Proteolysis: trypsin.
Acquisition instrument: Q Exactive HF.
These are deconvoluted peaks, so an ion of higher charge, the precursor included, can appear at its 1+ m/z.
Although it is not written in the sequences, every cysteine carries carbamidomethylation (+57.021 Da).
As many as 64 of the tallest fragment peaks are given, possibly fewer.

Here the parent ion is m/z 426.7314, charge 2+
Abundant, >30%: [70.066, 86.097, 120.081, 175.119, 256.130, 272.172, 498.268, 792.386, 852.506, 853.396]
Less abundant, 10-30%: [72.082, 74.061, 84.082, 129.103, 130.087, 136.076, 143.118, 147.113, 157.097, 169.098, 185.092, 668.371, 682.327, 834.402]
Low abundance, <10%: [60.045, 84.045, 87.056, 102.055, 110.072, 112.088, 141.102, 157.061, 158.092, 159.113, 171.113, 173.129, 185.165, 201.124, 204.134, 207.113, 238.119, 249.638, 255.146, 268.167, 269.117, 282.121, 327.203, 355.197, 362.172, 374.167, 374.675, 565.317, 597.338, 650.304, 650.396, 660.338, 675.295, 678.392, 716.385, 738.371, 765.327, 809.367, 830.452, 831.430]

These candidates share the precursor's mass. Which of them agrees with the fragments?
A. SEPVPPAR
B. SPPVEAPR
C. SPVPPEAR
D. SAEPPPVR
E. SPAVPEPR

Final answer: E, SPAVPEPR.

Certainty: high
Ions assigned:
* 175.119 = y1
* 272.172 = y2
* 498.268 = y4
* 249.638 = y4++
* 597.338 = y5
* 668.371 = y6
* 185.092 = b2
* 256.130 = b3
* 355.197 = b4
* 158.092 = y1-NH3
* 255.146 = y2-NH3
* 238.119 = b3-H2O
* 660.338 = b7-H2O
* 60.045 = a1
* 157.097 = a2
* 327.203 = a4
* 268.167 = int. PAV
* 70.066 = imm P
* 72.082 = imm V
* 84.045 = imm E-H2O
* 102.055 = imm E
* 112.088 = imm R-NH3